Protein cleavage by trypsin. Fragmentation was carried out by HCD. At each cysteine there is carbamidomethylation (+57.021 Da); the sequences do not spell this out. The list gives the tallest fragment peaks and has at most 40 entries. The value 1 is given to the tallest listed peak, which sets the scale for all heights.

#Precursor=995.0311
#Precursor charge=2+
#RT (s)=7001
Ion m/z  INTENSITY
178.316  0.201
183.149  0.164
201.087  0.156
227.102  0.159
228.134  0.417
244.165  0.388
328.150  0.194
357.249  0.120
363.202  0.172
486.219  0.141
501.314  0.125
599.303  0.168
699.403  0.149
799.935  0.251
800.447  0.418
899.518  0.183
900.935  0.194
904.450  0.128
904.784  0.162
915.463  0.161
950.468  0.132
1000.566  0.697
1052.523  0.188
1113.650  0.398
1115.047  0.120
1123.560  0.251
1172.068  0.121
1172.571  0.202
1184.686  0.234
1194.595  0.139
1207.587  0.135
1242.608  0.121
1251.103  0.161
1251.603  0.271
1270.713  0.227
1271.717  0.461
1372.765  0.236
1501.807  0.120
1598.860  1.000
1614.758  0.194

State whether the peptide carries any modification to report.
No.

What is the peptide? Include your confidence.
GGLYPETSAITVTGADVLPK [almost certain]

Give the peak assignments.
* 1598.86 = y16
* 1000.57 = y10
* 1271.72 = y13
* 800.45 = y8
* 228.13 = b3
* 1113.65 = y11
* 244.17 = y2
* 799.94 = y16++
* 1372.77 = y14
* 1184.69 = y12
* 328.15 = PET internal
* 899.52 = y9
* 599.30 = PETSAI internal
* 227.10 = PE internal
* 699.40 = y7
* 486.22 = PETSA internal
* 357.25 = y3
* 1501.81 = y15